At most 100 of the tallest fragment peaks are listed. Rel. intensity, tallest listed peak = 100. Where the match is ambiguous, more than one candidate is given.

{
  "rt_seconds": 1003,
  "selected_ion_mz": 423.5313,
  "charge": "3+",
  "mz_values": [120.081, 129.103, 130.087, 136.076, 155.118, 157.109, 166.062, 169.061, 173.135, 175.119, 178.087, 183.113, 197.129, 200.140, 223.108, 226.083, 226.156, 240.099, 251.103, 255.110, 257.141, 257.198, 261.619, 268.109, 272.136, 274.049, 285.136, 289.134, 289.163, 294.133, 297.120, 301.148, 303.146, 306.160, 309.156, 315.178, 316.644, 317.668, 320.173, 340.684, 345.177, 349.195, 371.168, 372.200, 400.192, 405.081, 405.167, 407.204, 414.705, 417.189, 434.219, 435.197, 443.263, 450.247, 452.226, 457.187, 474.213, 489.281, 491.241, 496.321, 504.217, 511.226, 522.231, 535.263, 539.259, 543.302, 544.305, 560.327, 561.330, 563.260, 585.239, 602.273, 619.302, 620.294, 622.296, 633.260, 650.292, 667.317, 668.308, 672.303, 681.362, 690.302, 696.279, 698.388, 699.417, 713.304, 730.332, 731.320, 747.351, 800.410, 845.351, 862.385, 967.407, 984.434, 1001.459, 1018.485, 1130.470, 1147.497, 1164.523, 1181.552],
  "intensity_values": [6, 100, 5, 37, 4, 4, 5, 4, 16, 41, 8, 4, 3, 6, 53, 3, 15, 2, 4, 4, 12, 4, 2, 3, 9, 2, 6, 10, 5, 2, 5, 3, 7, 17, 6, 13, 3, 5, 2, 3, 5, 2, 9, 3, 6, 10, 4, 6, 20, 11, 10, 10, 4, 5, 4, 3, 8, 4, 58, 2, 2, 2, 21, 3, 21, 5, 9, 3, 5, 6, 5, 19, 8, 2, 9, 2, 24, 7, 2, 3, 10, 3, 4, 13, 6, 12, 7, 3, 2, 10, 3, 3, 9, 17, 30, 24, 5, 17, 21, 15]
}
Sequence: SYRDQQGQMR
Match probability: 99%
Modifications: none
Chemical formula: C50H81N19O18S
Intensity explained: 49%
Cleavages seen: 9 of 9
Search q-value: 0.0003
Organism: Homo sapiens
Neutral mass: 1267.572 Da
Order not shown by the fragments: none
Explained peaks: y_1 at 175.119, y_2 at 306.160, y_3 at 434.219, y_4 at 491.241, y_5 at 619.302, y_7 at 862.385, y_8 at 1018.485, y_9 at 1181.552, b_2 at 251.103, b_3 at 407.204, b_4 at 522.231, b_4^2+ at 261.619, b_5 at 650.292, y_1-H2O at 157.109, y_2-NH3 at 289.134, y_3-NH3 at 417.189, y_4-NH3 at 474.213, y_5-NH3 at 602.273, y_6-NH3 at 730.332, y_7-NH3 at 845.351, y_8-NH3 at 1001.459, y_9-NH3 at 1164.523, b_4-H2O at 504.217, b_5-NH3 at 633.260, b_5-H2O^2+ at 316.644, a_2 at 223.108, a_5 at 622.296, internal RD at 272.136, internal YR at 320.173, internal RDQ at 400.192, internal YRD at 435.197, internal YRDQ at 563.260, imm(Y) at 136.076

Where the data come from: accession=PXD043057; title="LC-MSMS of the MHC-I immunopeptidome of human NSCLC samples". This sample is of Homo sapiens origin. Sample conditions: material: lung tumor tissue; clinical group: non-small cell lung carcinoma; extract: MHC class I immunoprecipitation (W6/32), eluted peptides. Which protease was used? None; the peptides were measured undigested. The instrument used was orbitrap.